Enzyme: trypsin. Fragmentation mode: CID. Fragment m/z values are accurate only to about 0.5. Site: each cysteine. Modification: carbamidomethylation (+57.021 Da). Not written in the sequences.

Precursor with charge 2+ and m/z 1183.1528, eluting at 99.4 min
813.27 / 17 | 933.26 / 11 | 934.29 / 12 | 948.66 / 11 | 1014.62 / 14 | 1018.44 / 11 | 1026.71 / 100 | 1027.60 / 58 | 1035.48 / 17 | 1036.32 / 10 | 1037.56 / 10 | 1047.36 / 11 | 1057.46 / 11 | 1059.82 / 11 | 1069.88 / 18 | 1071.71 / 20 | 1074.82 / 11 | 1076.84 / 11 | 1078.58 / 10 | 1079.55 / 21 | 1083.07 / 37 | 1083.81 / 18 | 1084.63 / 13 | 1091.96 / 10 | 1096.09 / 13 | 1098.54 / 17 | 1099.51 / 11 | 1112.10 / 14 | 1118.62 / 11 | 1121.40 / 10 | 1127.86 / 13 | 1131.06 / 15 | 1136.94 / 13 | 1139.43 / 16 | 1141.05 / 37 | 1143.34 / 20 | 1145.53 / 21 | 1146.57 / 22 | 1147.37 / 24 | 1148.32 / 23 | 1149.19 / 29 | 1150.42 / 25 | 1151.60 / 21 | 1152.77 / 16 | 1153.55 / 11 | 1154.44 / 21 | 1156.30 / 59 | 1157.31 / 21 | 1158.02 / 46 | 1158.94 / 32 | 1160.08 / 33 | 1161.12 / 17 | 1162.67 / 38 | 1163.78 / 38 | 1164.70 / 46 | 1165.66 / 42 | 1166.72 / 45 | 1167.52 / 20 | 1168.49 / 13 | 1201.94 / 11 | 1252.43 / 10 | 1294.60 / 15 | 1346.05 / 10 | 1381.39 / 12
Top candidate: no confident match
Observed mass: 2364.291 Da